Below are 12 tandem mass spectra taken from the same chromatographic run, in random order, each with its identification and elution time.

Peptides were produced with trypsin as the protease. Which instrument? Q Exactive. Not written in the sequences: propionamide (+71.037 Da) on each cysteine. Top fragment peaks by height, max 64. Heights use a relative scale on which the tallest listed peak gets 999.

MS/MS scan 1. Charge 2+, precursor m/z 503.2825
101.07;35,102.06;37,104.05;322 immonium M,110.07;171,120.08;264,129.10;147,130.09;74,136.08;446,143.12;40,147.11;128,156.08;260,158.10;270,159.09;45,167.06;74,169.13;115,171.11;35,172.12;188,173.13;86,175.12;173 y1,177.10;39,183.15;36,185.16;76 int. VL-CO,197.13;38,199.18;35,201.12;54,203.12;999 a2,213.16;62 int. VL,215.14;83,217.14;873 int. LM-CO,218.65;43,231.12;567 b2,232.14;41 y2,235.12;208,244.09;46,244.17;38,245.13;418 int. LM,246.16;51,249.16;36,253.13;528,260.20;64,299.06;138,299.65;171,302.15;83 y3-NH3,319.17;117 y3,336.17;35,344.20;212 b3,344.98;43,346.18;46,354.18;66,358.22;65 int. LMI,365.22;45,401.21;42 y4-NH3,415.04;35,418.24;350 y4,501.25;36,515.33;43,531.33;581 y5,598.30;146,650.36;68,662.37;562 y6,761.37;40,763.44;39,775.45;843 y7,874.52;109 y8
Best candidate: MVLMIVSGR
Conf.: 0.99
Eluted at 37.4 min

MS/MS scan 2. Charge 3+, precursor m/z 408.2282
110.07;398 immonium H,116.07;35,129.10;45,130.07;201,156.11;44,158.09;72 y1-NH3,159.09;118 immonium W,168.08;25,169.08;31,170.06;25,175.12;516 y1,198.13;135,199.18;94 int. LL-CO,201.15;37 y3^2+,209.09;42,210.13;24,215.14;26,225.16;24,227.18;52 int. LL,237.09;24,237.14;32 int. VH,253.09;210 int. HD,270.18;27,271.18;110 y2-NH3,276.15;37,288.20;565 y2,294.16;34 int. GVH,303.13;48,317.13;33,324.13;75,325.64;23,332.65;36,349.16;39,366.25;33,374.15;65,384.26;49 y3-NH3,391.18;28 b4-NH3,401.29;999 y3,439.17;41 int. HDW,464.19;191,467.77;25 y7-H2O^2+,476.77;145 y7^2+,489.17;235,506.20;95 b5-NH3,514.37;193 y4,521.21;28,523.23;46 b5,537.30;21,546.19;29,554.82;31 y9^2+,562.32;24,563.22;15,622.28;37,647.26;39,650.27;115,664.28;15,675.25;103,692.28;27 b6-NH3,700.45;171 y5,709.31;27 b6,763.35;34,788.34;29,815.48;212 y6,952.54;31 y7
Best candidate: NGVHDWLLLR
Conf.: 0.99
Eluted at 40.7 min

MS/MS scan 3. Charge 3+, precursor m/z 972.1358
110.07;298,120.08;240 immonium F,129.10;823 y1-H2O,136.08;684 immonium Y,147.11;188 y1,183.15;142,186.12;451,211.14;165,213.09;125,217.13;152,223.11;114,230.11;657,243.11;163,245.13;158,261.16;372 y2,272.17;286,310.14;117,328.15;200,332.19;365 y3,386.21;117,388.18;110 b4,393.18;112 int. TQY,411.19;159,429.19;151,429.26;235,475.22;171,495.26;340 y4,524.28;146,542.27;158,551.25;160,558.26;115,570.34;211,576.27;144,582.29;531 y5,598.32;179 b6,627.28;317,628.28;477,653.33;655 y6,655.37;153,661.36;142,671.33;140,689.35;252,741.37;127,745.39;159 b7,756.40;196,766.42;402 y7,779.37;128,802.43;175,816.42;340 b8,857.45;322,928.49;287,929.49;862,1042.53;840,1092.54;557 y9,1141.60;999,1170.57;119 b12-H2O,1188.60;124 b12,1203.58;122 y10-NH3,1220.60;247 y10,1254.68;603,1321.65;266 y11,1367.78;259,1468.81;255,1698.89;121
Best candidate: DSGKPIFAIGDSYNQTQYYLASYANK
Conf.: 0.99
Eluted at 47.4 min

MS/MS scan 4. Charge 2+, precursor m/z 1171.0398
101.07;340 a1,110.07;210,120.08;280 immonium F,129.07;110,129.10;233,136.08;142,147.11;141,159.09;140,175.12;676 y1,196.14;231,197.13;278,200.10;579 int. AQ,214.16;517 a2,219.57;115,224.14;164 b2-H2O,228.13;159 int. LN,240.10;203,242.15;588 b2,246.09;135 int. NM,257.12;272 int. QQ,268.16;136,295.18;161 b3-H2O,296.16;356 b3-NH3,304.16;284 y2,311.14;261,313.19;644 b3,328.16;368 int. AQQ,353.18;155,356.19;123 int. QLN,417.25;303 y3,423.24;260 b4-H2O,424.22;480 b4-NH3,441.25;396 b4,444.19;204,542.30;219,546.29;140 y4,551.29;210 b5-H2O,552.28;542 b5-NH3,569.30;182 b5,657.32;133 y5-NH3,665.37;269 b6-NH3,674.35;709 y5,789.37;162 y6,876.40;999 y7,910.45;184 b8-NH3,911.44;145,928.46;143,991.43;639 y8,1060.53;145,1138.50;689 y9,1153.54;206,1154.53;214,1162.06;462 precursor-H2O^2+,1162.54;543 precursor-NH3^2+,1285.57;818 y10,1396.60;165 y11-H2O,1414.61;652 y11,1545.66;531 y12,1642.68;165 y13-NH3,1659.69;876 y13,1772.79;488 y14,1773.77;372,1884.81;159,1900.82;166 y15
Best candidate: QLAQQLNMEFFDSDQEIER
Conf.: 0.99
Eluted at 47.8 min

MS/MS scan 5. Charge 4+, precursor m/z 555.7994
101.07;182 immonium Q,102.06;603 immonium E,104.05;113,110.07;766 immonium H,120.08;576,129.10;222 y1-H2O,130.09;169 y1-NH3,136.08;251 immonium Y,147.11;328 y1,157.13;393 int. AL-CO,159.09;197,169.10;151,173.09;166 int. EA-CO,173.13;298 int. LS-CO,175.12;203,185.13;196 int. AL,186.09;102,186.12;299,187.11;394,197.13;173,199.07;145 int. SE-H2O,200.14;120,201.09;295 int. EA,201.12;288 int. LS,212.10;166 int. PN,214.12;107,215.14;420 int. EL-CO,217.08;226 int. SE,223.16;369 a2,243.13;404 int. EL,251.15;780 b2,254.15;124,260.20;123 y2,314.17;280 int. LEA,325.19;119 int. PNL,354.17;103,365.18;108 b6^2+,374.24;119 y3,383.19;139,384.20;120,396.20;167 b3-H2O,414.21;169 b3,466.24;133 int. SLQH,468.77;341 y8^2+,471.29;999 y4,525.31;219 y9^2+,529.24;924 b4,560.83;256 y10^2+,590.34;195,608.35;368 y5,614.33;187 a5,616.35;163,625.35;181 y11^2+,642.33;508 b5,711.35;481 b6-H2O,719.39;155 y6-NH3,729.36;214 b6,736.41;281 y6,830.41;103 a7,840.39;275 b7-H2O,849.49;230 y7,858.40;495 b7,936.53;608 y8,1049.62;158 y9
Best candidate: HLYDLSELEALSLQHPNLK
Conf.: 0.99
Eluted at 45.6 min

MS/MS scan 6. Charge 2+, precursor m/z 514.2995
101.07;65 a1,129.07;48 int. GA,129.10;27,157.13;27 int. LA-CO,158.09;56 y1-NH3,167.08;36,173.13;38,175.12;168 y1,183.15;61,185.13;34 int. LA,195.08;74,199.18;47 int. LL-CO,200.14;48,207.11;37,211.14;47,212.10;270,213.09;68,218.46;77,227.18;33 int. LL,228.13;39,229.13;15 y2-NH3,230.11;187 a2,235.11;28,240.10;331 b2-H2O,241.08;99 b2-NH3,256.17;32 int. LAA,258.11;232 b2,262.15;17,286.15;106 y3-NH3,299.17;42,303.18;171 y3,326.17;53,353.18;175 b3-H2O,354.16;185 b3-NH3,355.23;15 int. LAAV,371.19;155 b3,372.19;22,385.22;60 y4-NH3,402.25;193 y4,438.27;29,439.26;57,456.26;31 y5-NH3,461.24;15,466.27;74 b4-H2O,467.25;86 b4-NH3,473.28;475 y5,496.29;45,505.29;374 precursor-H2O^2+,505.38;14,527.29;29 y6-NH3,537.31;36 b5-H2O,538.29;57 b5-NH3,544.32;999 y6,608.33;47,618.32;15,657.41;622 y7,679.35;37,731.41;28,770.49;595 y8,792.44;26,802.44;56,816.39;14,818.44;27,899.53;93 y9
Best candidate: QELLAAVGAR
Conf.: 0.99
Another precursor seems to contribute: NLALNIESR (2+), giving b2 228.13, y2 262.15, b3 299.17, y5 618.32, y6 731.41, y7 802.44
Eluted at 29.9 min

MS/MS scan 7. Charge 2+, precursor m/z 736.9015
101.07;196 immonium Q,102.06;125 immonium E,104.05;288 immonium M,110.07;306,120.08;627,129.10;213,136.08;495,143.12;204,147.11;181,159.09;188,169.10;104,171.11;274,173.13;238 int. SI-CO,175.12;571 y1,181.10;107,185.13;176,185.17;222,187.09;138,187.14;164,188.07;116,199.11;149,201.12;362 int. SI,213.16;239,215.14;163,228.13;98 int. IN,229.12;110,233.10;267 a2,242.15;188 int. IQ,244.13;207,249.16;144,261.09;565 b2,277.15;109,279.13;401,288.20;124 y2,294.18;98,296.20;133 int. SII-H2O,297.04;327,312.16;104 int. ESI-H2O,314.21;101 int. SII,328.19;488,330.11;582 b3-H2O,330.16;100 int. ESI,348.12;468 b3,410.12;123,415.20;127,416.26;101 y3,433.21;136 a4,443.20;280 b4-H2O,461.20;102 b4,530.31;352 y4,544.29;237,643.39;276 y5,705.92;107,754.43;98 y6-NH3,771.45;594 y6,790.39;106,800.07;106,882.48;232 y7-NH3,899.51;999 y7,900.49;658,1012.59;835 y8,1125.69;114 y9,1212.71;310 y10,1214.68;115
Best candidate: MESIIQQINQLR
Conf.: 0.99
Eluted at 47.9 min

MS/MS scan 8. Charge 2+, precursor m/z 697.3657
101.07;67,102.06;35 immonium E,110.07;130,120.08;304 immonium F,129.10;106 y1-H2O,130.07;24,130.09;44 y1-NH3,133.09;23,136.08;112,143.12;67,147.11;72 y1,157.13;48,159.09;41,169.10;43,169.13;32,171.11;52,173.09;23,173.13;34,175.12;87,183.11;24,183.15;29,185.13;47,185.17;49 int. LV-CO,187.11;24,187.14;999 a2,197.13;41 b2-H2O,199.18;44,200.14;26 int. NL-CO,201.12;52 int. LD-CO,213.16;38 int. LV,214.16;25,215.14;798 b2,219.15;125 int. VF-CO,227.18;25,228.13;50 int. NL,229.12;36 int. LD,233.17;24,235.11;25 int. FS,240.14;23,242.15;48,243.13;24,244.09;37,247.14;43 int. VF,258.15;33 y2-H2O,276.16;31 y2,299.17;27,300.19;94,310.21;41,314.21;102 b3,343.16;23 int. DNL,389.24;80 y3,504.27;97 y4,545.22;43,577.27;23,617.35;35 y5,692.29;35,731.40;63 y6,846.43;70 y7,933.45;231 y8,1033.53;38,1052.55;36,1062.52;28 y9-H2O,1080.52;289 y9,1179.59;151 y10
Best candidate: TLVFSDNLDLEK
Conf.: 0.99
Eluted at 40.7 min

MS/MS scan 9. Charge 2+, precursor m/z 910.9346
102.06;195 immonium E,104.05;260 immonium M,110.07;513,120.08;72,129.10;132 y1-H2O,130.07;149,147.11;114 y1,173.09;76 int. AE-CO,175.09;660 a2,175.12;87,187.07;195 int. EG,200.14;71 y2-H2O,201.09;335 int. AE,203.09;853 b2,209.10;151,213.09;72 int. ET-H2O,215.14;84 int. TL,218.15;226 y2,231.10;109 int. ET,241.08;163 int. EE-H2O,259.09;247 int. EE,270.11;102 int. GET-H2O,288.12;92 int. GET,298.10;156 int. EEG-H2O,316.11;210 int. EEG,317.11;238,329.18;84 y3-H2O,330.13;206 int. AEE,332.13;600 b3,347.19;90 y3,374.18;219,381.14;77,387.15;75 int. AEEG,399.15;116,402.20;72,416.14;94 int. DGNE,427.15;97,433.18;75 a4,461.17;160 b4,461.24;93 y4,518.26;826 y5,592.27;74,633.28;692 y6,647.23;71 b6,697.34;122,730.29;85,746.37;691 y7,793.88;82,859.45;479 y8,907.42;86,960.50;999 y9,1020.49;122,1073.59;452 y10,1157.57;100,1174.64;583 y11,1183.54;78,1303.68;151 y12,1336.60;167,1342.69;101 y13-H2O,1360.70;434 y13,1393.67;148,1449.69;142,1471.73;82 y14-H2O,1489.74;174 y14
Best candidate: MAEEGETLTLLDGNEAK
Conf.: 0.99
Eluted at 37.2 min

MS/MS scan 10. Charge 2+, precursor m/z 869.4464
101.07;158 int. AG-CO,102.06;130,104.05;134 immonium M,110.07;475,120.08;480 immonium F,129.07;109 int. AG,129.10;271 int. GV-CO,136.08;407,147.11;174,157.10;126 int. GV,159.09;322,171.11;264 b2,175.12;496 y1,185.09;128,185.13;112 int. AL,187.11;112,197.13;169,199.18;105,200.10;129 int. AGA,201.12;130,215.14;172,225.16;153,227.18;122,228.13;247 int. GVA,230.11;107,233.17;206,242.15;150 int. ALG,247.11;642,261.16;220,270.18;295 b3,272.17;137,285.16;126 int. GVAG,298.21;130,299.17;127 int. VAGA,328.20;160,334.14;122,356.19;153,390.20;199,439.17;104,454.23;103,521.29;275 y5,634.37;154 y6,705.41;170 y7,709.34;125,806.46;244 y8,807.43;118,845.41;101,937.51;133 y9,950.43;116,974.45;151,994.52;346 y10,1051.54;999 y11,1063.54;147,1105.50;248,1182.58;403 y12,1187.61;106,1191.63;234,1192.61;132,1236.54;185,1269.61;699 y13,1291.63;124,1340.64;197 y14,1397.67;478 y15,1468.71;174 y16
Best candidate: IGVAGASMGGMTALGAFAR
Conf.: 0.99
Eluted at 46.8 min

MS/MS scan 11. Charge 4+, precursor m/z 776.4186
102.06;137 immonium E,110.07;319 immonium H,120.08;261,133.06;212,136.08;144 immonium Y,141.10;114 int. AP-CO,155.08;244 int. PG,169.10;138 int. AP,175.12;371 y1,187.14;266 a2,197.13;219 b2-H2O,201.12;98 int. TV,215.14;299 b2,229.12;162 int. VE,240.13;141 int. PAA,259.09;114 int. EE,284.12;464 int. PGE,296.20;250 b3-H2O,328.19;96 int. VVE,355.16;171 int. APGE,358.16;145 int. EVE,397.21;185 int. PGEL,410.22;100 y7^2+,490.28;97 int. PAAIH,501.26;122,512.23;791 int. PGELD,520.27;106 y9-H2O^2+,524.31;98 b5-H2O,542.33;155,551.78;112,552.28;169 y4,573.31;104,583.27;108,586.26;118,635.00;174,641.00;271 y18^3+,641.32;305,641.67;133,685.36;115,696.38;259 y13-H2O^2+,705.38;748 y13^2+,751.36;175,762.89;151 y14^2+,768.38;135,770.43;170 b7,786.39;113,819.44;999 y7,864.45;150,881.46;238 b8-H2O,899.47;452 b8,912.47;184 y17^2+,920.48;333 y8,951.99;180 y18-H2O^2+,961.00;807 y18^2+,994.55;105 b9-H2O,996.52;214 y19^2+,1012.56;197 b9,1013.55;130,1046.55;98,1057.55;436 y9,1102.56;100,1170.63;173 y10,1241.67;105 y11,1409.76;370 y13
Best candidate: ITVVEVEEIVAPGELDPAAIHTPGIYVDR
Conf.: 0.99
Eluted at 54.2 min

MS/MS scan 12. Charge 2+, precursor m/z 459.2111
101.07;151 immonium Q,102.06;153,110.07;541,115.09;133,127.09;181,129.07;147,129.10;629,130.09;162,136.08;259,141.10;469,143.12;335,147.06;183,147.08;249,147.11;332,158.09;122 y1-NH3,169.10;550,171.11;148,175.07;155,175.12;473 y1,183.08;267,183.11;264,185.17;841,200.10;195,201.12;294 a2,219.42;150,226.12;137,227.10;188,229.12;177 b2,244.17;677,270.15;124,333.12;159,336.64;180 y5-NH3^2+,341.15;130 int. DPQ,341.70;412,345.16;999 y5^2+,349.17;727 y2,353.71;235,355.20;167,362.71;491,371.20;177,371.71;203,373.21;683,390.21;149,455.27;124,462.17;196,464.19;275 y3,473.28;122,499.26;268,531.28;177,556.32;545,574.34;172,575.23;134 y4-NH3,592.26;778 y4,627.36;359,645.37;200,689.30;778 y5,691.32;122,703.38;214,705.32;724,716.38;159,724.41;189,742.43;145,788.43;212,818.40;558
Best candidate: IDPQDCR
Conf.: 0.99
Eluted at 16.4 min